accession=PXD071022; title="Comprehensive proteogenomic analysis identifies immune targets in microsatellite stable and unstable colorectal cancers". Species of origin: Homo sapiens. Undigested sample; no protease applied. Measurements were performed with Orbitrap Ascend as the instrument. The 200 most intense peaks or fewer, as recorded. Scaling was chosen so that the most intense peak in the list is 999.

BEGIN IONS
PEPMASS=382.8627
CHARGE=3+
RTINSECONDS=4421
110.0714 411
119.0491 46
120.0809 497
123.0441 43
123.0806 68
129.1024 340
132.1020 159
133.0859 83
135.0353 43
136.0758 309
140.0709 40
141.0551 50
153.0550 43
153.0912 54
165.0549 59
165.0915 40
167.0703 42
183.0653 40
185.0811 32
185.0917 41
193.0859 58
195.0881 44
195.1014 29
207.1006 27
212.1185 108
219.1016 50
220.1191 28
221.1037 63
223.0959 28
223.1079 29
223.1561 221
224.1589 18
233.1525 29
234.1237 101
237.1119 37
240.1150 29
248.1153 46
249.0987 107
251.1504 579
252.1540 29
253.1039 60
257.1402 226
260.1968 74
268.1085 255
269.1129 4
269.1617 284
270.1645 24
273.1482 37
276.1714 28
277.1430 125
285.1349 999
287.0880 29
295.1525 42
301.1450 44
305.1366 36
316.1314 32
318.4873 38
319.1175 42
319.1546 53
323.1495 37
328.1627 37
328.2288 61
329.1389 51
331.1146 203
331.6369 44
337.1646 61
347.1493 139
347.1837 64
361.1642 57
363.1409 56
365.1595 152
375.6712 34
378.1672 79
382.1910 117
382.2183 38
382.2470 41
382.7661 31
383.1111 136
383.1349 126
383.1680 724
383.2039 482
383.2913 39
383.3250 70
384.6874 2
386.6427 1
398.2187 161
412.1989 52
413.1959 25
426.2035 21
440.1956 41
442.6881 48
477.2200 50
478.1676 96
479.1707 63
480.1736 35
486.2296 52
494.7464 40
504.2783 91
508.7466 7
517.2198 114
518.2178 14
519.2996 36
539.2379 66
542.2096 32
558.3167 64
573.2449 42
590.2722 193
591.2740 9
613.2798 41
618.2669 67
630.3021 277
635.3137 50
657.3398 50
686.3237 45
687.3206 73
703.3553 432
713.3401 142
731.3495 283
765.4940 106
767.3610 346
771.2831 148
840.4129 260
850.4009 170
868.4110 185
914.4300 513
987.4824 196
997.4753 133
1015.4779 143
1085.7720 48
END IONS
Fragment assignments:
- 132.1020: y1
- 233.1525: y2
- 504.2783: y4
- 635.3137: y5
- 285.1349: b2
- 398.2187: b3
- 914.4300: b7
- 1015.4779: b8
- 731.3495: y6-H2O
- 997.4753: b8-H2O
- 257.1402: a2
- 987.4824: a8
- 517.2198: int NMRD
- 110.0714: imm. H
- 120.0809: imm. F
First choice: FHINMRDTL
Chance of being right: 0.99
Chemical formula: C50H79N15O14S; Theoretical neutral mass: 1145.5652 Da; Matched intensity: 28%; Cleavages seen: 6 of 8; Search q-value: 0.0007; Observed mass: 1145.566 Da; Residues whose order the peaks leave open: F1-H2, R6-D7